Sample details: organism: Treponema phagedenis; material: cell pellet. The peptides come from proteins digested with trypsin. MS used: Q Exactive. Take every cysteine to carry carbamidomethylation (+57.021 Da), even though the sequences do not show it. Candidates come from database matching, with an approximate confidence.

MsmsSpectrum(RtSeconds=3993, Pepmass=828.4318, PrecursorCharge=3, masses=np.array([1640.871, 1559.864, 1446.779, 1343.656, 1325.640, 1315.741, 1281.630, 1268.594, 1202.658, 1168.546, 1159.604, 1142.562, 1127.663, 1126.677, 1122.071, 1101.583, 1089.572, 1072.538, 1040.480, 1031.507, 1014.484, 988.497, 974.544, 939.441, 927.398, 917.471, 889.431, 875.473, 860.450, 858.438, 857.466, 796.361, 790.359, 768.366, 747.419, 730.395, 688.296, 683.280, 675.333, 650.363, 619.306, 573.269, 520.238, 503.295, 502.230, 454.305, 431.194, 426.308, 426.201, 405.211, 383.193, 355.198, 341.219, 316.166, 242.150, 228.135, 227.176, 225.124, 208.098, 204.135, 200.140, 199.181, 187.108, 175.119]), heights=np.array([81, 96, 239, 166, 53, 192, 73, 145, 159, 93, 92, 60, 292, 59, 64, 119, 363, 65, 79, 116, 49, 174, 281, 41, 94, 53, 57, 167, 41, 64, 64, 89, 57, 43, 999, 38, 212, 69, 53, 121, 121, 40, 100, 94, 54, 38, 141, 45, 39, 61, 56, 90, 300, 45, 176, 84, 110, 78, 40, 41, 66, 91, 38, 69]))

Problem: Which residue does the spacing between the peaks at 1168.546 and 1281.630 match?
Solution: It works out to 113.084, which fits leucine or isoleucine (L/I) (residue mass 113.084).

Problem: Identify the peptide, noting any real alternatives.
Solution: LQTGGTDNHLMLIDVQPFGLTGR (confidence 99%)

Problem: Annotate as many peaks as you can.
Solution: {"747.419": "y7", "1089.572": "y10", "974.544": "y9", "1446.779": "y13", "1315.741": "y12", "242.150": "b2", "875.473": "y8", "1202.658": "y11", "650.363": "y6", "1559.864": "y14", "503.295": "y5", "1168.546": "b11", "228.135": "int. VQ", "225.124": "b2-NH3", "1281.630": "b12", "175.119": "y1", "200.140": "int. VQ-CO", "1072.538": "y10-NH3", "857.466": "y8-H2O", "383.193": "b4-NH3", "917.471": "b17^2", "316.166": "y3-NH3", "730.395": "y7-NH3"}
Apparently also in the isolation window: LLNIPAFDAADPSQNGLQVDNSGK/3 at m/z 828.75, with y2 204.135, b2 227.176, b3 341.219, y4 405.211, b4 454.305, y5 520.238, y6 619.306, y8 860.450, y10 1031.507, y13 1343.656